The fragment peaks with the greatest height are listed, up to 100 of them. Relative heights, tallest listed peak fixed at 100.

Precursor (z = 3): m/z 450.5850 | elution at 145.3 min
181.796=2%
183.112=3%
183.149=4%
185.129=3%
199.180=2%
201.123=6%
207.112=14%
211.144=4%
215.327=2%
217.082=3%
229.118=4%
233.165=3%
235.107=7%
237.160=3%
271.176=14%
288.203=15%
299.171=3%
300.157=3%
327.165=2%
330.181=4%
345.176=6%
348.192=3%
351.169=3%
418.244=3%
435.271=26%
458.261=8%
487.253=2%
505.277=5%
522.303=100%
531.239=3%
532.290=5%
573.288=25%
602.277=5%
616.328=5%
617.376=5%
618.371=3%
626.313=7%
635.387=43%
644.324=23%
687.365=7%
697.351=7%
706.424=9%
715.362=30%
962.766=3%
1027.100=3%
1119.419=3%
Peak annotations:
y2 +LR	288.203
y3 +F	435.271
y4 +S	522.303
y5 +L	635.387
y6 +A	706.424
b3 +KTD	345.176
b4 +I	458.261
b5 +D	573.288
b6 +A	644.324
b7 +A	715.362
y2-17	271.176
y3-17	418.244
y4-17	505.277
y5-18	617.376
b3-18	327.165
b6-18	626.313
b7-18	697.351
a6	616.328
a7	687.365
int LS-18	183.112
int AL	185.129
int LS	201.123
int SF-28	207.112
int TD	217.082
int DI	229.118
int SF	235.107
int IDA	300.157
int LSF-18	330.181
int LSF	348.192
Best candidate: KTDIDAALSFLR 0.99
Chemical formula: C60H100N16O19
Monoisotopic mass: 1348.7351 Da
Matched intensity: 88%
Cleavages seen: 8 of 11
Source protein: VWFA domain-containing protein (CT0062, Q8KGA6)
Taxon: Chlorobaculum tepidum
Measured neutral mass: 1348.733 Da
Residues whose order the peaks leave open: K1-D3, L11-R12

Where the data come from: The sample under study is from Chlorobaculum tepidum TLS. Sample conditions: material: whole cell lysate; time: 20 hours post incubation. Proteolysis: trypsin. Dissociation method: HCD.